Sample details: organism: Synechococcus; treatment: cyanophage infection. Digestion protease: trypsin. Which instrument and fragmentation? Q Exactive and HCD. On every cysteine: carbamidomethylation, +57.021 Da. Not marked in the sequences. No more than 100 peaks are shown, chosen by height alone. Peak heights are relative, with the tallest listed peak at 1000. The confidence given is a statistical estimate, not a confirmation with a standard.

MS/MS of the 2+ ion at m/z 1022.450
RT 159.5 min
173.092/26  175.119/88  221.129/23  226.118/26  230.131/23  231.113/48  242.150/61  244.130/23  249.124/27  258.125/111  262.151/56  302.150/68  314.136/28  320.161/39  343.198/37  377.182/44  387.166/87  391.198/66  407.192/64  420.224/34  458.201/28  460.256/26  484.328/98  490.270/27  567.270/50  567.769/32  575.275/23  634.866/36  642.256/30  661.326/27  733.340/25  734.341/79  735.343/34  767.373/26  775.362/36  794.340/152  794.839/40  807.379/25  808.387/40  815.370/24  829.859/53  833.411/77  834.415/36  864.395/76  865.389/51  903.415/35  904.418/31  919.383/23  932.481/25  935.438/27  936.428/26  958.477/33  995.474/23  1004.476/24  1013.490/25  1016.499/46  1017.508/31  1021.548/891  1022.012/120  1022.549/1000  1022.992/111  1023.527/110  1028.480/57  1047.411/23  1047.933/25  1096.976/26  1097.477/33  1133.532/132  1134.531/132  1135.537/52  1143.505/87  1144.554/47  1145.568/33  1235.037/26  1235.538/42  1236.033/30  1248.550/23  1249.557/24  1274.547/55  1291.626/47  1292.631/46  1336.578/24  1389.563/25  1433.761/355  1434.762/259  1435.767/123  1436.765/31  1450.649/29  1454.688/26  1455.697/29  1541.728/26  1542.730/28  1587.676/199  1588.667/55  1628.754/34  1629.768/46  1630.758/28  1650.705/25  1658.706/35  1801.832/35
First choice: AWEAPTDMNGYFAQTGER 0.90
Formula: C89H126N24O30S | Bonds covered: 7 of 17 | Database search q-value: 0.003 | Measured neutral mass: 2042.885 Da | Stretches of unproven order: A1-W2, P5-N9, G10-Y11, A13-E17
Fragment annotation:
175.119  y1
661.326  y6
808.387  y7
1028.480  y9
258.125  b2
387.166  b3
458.201  b4
230.131  a2